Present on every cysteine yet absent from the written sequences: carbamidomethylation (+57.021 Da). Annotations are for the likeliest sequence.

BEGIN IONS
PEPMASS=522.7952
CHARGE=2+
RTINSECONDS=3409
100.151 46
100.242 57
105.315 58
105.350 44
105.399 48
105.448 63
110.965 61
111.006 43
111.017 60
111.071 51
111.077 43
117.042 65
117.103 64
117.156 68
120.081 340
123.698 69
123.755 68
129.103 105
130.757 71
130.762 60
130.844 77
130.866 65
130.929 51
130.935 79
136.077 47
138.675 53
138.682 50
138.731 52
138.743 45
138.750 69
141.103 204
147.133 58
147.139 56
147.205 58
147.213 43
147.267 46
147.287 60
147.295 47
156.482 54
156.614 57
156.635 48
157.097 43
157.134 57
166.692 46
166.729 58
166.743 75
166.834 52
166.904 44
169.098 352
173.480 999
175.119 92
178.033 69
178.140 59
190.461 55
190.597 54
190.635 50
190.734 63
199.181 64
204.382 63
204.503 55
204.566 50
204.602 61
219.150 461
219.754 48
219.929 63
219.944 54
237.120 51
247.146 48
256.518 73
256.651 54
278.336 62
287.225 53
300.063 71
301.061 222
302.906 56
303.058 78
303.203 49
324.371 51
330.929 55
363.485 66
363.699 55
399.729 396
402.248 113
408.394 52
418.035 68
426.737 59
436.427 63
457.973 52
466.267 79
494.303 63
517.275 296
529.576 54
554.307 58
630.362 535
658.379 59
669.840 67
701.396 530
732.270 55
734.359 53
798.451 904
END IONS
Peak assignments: 798.451 -> y7, 630.362 -> y5, 701.396 -> y6, 219.150 -> a2, 399.729 -> y7(2+), 120.081 -> imm. F, 517.275 -> y4, 402.248 -> y3, 175.119 -> y1, 247.146 -> b2
Proposed peptide: VFPAIDINR, probability 99%
PTMs: none; Chemical formula: C48H77N13O13; Theoretical neutral mass: 1043.5764 Da; Matched intensity: 35%; Protein match: Transcription termination factor Rho (rho, Q72BR3); Position in protein: 352-360; Order not shown by the fragments: V1-F2, I7-N8

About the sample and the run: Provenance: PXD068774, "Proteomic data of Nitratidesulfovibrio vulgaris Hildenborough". This one is from Nitratidesulfovibrio vulgaris str. Hildenborough. The sample: strain: Hildenborough DSM 644; material: whole cell pellet; treatment: no sulfamethoxazole; dose: 0 µM; medium: hydrogen, acetate, sulfate; time: day 31, late stationary phase; extract: tryptic digest of crude extract. The protein sample was treated with trypsin for digestion. For these measurements the instrument was Orbitrap Fusion and fragmentation was done by HCD.